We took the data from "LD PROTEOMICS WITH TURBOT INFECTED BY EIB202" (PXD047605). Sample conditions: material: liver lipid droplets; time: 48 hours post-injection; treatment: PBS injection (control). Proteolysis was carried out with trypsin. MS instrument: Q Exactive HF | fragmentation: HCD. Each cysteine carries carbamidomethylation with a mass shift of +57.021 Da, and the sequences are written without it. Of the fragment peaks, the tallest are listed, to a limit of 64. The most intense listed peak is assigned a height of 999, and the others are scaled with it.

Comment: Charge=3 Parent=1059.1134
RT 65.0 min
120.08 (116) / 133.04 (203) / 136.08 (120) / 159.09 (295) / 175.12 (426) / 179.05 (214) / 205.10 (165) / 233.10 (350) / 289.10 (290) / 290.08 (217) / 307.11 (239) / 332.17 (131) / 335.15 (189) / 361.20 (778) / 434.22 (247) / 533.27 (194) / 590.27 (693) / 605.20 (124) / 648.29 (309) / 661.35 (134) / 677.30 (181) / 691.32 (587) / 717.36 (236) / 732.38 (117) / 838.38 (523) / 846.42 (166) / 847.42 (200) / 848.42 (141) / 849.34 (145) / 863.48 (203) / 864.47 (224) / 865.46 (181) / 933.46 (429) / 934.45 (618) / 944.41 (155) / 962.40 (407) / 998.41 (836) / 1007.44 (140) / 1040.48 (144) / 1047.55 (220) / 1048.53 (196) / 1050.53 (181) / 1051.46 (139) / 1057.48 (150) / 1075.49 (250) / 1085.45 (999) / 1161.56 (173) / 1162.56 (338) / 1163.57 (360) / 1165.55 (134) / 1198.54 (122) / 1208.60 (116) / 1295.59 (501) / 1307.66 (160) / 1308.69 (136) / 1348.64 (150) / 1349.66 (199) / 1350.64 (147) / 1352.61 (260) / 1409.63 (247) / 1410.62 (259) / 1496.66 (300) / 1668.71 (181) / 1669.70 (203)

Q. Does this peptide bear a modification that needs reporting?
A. No reportable modification.

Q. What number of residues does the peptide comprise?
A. The peptide is 31 residues long.

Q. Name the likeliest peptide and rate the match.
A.
- TMVCAGGDGIISGCQGDSGGPLSCFTGGDWR (99%)

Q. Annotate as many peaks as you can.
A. immonium F at 120.08 | immonium C(cam) at 133.04 | immonium W at 159.09 | y1 at 175.12 | a2 at 205.10 | b2 at 233.10 | internal CQ at 289.10 | b3 at 332.17 | y2 at 361.20 | y5 at 590.27 | y11^2 at 648.29 | y6 at 691.32 | y7 at 838.38 | b10 at 962.40 | y8 at 998.41 | b11-H2O at 1057.48 | b11 at 1075.49 | y9 at 1085.45 | y10 at 1198.54 | y11 at 1295.59 | y12 at 1352.61 | y13 at 1409.63 | y14 at 1496.66 | y16 at 1668.71 | y16 isotope at 1669.70

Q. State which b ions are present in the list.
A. b2, b3, b10 and b11.

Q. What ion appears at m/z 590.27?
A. The ion at m/z 590.27 is y5, corresponding to the last 5 residues (GGDWR), charge 1+.